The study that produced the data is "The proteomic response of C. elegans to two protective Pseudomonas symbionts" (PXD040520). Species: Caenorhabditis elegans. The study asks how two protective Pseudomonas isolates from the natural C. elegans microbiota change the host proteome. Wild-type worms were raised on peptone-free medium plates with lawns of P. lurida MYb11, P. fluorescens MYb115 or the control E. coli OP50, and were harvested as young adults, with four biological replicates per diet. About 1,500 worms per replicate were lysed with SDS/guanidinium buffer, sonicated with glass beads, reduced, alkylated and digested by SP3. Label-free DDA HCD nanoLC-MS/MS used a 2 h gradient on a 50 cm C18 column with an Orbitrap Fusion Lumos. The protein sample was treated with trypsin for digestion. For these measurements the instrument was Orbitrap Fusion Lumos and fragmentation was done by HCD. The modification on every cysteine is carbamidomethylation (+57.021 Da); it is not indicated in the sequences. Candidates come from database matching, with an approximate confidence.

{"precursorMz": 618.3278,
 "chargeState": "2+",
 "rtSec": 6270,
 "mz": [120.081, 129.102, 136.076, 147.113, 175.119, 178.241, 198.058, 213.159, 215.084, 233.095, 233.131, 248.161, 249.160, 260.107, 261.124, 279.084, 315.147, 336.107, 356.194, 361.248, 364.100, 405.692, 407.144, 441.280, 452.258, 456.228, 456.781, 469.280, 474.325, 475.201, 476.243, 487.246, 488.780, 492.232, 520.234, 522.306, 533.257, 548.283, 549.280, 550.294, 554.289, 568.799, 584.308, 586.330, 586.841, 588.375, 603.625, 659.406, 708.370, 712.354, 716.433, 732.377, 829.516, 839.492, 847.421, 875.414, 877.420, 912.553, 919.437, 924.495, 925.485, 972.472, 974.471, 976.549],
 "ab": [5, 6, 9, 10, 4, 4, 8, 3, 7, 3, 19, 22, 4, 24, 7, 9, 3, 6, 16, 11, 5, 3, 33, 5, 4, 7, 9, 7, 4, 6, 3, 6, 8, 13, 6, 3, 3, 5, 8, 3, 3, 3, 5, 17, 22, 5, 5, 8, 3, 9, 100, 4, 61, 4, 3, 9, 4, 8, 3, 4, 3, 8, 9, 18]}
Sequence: AGMM(+15.99)IGANLITK
Probability correct: 0.99
Modifications: oxidation on M4; Chemical formula: C52H94N14O16S2; Monoisotopic mass: 1234.6414 Da; Intensity explained: 65%; Bonds covered: 9 of 11; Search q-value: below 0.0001; Organism: Caenorhabditis elegans; Residues whose order the peaks leave open: A1-M3
Ions assigned: 129.102 (y1-H2O) | 147.113 (y1) | 248.161 (y2) | 260.107 (b3) | 279.084 (internal MM(+15.99)) | 336.107 (internal GMM(+15.99)) | 356.194 (internal IGAN) | 361.248 (y3) | 407.144 (b4) | 456.228 (b5-CH4SO) | 456.781 (y9-CH4SO++) | 474.325 (y4) | 488.780 (y9++) | 492.232 (a5) | 520.234 (b5) | 586.330 (precursor-CH4SO++) | 588.375 (y5) | 659.406 (y6) | 716.433 (y7) | 829.516 (y8) | 847.421 (a9) | 875.414 (b9) | 912.553 (y9-CH4SO) | 924.495 (b10-CH4SO) | 976.549 (y9)